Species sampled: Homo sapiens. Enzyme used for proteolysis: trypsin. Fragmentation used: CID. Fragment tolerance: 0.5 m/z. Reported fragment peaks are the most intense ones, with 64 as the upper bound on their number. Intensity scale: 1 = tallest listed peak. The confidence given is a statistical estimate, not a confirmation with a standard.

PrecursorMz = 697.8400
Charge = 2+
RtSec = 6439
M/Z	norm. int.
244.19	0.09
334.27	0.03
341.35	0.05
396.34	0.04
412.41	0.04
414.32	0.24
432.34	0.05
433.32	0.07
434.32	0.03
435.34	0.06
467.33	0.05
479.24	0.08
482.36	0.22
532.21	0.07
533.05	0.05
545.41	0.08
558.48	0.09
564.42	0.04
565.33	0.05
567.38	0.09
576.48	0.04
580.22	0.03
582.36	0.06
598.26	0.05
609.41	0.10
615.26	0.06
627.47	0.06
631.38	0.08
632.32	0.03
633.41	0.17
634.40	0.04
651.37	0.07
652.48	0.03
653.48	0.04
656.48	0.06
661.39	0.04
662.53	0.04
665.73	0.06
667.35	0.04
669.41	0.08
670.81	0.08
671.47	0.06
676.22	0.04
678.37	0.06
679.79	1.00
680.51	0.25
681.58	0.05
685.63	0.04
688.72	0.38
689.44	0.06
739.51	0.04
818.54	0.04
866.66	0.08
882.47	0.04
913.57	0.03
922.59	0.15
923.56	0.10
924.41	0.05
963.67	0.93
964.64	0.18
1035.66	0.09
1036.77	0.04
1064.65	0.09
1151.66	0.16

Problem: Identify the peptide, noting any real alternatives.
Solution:
1. GWSTPPIC[+71.0371]SFTK, probable

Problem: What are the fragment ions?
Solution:
482.36  y4
656.48  y5
866.66  y7
963.67  y8
1064.65  y9
1151.66  y10
576.48  y10^2
669.41  y11^2
244.19  b2
432.34  b4
739.51  b7
913.57  b8
567.38  y10-18^2
414.32  b4-18
688.72  precursor-18^2
964.64  y8 M+1